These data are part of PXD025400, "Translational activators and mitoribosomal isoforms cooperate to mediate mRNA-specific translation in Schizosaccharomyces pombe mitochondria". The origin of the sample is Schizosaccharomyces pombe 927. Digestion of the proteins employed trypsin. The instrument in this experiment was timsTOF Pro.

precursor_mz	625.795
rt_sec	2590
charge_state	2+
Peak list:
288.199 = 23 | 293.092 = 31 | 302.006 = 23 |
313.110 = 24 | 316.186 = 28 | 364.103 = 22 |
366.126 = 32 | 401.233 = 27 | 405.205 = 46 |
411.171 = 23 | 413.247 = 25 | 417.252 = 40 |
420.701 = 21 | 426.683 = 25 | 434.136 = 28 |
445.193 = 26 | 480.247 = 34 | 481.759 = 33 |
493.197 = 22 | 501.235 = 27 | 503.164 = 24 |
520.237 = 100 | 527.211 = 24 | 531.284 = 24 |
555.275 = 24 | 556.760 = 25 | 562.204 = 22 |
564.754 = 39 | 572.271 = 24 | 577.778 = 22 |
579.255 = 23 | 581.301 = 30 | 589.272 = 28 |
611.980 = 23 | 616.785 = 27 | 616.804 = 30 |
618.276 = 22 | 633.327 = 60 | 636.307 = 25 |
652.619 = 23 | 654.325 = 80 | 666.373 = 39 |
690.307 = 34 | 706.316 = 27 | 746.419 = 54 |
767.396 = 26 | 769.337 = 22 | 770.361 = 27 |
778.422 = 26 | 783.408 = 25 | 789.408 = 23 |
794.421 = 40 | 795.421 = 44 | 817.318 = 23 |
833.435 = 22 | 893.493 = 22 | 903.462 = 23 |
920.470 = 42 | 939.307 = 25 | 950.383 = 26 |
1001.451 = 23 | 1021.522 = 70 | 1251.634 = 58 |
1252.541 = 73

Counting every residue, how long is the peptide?
It has 12 residues.

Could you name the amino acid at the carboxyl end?
Lysine, written K.

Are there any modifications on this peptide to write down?
Nope.

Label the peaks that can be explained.
405.205 [y4]; 520.237 [y5 +D]; 633.327 [y6 +L]; 746.419 [y7 +L]; 833.435 [y8 +S]; 920.470 [y9 +S]; 1021.522 [y10 +T]; 618.276 [b6]; 313.110 [b3-H2O]; 616.785 [precursor-H2O^2]

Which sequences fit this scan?
NDTSSLLDGSNK
How sure: 0.99

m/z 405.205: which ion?
m/z 405.205, ion y4, the last 4 residues (GSNK), charge 1+.

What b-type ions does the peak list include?
b6.

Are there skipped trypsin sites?
No site was missed.

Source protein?
Oxysterol-binding protein homolog C23H4.01c (osh3, O13944), residues 44 to 55.